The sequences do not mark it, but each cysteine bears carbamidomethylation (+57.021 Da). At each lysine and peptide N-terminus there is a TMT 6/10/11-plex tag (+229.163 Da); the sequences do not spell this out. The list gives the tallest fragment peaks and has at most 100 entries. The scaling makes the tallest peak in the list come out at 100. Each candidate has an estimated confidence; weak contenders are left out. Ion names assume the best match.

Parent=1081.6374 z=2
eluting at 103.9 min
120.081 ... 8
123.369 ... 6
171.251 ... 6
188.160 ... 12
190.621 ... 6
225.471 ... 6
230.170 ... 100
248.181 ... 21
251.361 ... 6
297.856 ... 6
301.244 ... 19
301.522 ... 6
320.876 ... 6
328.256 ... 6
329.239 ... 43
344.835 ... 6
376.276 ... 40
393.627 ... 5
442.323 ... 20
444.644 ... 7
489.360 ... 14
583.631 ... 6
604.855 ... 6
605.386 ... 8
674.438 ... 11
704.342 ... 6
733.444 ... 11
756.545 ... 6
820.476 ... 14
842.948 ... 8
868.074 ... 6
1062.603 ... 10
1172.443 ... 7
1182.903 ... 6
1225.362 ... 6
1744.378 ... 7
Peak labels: y1 +K (376.276), y2 +L (489.360), y4 +GQ (674.438), b1 +V (329.239), b2 +I (442.323), b3 +Y (605.386), b4 +Q (733.444), b5 +S (820.476), b7 +LE (1062.603), a1 (301.244), cleaved tag (230.170)
Leading candidate: VIYQSLEGAVQAGQLK
Confidence: high, 99%
Calculated monoisotopic mass: 2161.2512 Da
Precursor mass error: +4.2 ppm
Share of listed intensity explained: 62%
Protein: Plectin (Plec, Q9QXS1)
Residues: 489-504
Measured neutral mass: 2161.260 Da
Order not fixed by the main ion series: L6-E7, G8-A12, G13-Q14

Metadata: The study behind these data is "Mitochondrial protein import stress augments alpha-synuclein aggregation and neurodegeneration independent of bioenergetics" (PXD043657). The sample was prepared from Mus musculus. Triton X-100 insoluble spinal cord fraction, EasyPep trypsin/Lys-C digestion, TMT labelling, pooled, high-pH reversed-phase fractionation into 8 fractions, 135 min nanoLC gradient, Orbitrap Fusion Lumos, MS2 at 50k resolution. Sample conditions: material: spinal cord, Triton X-100 insoluble fraction; extract: 0.5% Triton X-100 insoluble fraction. The peptides result from digestion with trypsin. The peptides were measured on Orbitrap Fusion Lumos.